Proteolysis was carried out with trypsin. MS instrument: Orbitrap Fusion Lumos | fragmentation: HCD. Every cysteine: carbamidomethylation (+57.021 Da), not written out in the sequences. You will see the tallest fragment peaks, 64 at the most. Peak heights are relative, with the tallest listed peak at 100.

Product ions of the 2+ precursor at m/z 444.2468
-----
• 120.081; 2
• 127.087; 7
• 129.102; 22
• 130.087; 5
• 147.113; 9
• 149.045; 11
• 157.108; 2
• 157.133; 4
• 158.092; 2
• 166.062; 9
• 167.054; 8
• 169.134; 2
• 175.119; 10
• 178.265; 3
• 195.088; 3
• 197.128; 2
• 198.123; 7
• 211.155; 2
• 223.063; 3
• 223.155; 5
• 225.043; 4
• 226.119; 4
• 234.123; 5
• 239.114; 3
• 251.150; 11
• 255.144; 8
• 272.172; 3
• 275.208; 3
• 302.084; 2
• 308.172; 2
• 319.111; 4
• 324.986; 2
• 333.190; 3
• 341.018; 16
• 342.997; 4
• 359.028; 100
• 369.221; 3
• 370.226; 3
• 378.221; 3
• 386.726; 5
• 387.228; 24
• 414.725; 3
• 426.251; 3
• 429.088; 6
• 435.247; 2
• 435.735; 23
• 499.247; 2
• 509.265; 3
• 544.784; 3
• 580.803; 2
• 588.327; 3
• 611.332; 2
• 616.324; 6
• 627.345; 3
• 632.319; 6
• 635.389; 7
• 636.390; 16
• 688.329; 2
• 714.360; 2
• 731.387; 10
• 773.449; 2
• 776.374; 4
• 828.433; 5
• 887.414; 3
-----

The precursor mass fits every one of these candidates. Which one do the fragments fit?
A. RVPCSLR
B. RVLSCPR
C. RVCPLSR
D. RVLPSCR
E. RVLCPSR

Chosen: B (RVLSCPR).

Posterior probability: 95%
Ions assigned: y1-H2O (157.108) | y1-NH3 (158.092) | y1 (175.119) | y2-NH3 (255.144) | y2 (272.172) | precursor-H2O²⁺ (435.247) | precursor-NH3²⁺ (435.735) | a5 (588.327) | b5 (616.324) | y5 (632.319) | y6-NH3 (714.360) | y6 (731.387)